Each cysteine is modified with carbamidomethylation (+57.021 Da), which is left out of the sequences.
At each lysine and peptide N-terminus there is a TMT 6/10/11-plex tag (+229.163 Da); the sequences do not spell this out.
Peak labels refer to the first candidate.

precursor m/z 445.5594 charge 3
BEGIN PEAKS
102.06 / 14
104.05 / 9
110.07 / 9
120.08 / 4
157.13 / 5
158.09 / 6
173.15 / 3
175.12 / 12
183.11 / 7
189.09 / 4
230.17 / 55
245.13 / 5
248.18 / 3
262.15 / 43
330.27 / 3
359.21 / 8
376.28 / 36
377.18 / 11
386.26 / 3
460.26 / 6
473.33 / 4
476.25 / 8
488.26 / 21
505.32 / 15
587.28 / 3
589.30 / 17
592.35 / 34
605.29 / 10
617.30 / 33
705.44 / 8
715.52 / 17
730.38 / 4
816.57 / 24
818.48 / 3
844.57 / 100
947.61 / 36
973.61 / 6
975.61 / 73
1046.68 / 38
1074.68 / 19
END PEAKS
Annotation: y1 (175.12), y2 (262.15), y3 (377.18), y4 (476.25), y5 (605.29), b1 (359.21), b2 (488.26), b3 (617.30), b4 (730.38), y1-17 (158.09), y2-17 (245.13), y5-18 (587.28), a2 (460.26), a3 (589.30), immonium E (102.06), whole tag (230.17)
Candidates, best first:
#1 EEEIEVDSR (0.99)
Theoretical neutral mass: 1333.6564 Da
Precursor mass error: -0.0 ppm
Matched intensity: 35%
Residues the ladder does not order: none

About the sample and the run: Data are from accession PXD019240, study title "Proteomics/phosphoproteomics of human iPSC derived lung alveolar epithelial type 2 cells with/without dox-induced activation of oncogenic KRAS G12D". The sample originates from Homo sapiens. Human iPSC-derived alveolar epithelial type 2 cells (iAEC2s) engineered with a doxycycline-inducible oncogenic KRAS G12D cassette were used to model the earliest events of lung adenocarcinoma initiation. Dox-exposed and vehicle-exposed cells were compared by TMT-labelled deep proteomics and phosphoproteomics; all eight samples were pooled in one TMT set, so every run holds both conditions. Sample details: strain: iPSC line with NKX2-1 GFP and SFTPC tdTomato reporters; material: iPSC-derived alveolar epithelial type 2 cells; genotype: doxycycline-inducible KRAS G12D in AAVS1; extract: whole proteome; tmt mix: doxycycline vs vehicle. Enzymatic digestion was performed using trypsin. Spectra from Q Exactive HF-X. These are deconvoluted peaks, so an ion of higher charge, the precursor included, can appear at its 1+ m/z.